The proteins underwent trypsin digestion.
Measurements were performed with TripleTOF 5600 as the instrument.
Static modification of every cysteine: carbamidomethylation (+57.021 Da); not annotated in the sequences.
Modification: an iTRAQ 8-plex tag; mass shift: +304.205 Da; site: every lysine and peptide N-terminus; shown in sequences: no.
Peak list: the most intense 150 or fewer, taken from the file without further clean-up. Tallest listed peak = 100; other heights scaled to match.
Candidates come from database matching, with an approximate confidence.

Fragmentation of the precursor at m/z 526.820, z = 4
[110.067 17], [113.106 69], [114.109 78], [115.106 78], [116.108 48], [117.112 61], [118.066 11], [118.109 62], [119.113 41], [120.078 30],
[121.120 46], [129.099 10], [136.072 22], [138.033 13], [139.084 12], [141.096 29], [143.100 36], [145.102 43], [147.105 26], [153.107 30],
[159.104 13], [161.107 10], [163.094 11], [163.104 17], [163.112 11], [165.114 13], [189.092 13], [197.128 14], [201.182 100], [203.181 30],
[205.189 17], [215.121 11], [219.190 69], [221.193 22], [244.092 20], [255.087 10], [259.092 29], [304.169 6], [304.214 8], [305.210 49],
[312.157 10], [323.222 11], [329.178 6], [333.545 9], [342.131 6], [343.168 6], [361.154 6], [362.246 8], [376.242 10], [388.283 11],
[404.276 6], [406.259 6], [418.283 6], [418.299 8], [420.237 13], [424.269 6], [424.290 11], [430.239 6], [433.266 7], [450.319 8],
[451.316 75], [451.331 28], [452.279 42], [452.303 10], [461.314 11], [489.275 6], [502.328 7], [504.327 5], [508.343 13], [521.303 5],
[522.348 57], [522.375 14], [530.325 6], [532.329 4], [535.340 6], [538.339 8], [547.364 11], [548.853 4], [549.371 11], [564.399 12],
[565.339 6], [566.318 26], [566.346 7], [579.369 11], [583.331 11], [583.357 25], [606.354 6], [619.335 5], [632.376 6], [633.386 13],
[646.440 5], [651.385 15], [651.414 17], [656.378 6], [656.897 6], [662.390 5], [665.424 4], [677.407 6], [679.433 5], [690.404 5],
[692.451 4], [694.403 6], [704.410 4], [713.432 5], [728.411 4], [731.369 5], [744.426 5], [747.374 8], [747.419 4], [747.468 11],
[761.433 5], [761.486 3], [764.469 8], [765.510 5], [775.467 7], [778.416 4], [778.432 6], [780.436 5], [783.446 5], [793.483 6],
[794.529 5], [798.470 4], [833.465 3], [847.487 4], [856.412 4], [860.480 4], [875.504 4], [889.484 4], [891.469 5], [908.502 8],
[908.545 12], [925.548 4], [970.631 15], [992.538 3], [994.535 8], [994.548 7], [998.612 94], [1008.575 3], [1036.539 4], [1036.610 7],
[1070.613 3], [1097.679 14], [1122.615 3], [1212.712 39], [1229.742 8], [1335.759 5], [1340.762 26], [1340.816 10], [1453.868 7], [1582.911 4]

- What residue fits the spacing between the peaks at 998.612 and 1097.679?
  Observed 99.067, residue mass 99.068, matched to valine (V).

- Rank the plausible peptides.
  FNKVDQLEAK
Probability: 0.99

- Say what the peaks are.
  113.106 (reporter ion); 114.109 (reporter ion); 115.106 (reporter ion); 116.108 (reporter ion); 117.112 (reporter ion); 118.109 (reporter ion); 119.113 (reporter ion); 121.120 (reporter ion); 305.210 (whole tag); 424.290 (a1); 451.316 (y1); 452.279 (b1); 522.348 (y2); 566.318 (b2); 633.386 (y3-H2O); 651.385 (y3); 761.433 (int NKVD); 764.469 (y4); 783.446 (b8-NH3++); 875.504 (y5-NH3); 970.631 (a3); 998.612 (b3); 1097.679 (b4); 1212.712 (b5); 1340.762 (b6); 1453.868 (b7); 1582.911 (b8)

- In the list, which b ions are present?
  b1, b2, b3, b4, b5, b6, b7 and b8.

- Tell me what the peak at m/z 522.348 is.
  m/z 522.348 represents y2, namely the last 2 residues (AK), charge 1+.

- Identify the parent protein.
  UTP-monosaccharide-1-phosphate uridylyltransferase (Ahy_A08g038181, A0A445BST8), residues 580 to 589; number of other genes with the same peptide: 1.